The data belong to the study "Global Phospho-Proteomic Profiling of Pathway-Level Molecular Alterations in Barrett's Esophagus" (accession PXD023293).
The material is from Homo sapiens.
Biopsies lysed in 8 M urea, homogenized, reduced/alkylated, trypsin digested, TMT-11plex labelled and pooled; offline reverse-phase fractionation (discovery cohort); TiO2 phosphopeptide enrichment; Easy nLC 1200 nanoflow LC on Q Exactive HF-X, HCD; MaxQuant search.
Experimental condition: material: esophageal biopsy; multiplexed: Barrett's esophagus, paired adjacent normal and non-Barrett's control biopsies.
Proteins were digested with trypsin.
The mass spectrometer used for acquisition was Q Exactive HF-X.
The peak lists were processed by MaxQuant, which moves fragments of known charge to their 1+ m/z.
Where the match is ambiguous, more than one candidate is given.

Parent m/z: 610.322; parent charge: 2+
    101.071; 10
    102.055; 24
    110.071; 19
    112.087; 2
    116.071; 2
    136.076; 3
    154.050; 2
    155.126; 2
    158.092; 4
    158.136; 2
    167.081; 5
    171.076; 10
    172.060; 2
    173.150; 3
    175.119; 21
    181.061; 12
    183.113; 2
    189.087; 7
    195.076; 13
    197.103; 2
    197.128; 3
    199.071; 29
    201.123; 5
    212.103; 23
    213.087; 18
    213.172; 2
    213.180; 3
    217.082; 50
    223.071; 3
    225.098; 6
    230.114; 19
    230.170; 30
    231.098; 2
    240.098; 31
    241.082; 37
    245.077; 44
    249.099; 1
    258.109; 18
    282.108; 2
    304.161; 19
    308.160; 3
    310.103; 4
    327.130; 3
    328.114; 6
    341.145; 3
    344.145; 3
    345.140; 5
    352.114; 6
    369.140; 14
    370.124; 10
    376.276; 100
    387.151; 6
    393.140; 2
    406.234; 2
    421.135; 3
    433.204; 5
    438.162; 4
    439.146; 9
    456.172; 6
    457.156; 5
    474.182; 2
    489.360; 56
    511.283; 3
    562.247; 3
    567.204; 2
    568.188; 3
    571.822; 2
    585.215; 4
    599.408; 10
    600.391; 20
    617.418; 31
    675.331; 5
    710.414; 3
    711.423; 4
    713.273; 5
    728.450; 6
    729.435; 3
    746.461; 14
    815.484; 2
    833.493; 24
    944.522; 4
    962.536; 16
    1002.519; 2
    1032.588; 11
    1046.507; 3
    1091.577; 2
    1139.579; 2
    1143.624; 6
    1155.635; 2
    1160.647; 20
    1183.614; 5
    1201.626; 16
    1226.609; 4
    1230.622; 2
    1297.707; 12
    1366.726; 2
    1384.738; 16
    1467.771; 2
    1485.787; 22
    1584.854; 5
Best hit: QEESEQIK[TMT6plex], probability 99%
Molecular formula: C48[13C]4H87N12[15N]O20
Monoisotopic mass: 1218.6295 Da
Intensity explained: 58%
Cleavages seen: 7 of 7
From protein: Keratin, type II cytoskeletal 7 (KRT7, P08729)
Residues: 89-96
Protein's organism: Homo sapiens
Residues whose order the peaks leave open: none
Assigned peaks: a1 (101.071), Imm-E (102.055), int(ES-28) (189.087), int(ES-18) (199.071), int(ES) (217.082), a2 (230.114), whole tag (230.170), b2-18 (240.098), b2-17 (241.082), b2 (258.109), int(SEQ-18) (327.130), int(SEQ) (345.140), b3-18 (369.140), b3-17 (370.124), y1 (376.276), b3 (387.151), b4-18 (456.172), b4-17 (457.156), b4 (474.182), y2 (489.360), b5-18 (585.215), y3-18 (599.408), y3-17 (600.391), y3 (617.418), b6-18 (713.273), y4-18 (728.450), y4-17 (729.435), y4 (746.461), y5-18 (815.484), y5 (833.493), y6-18 (944.522), y6 (962.536), y7 (1091.577)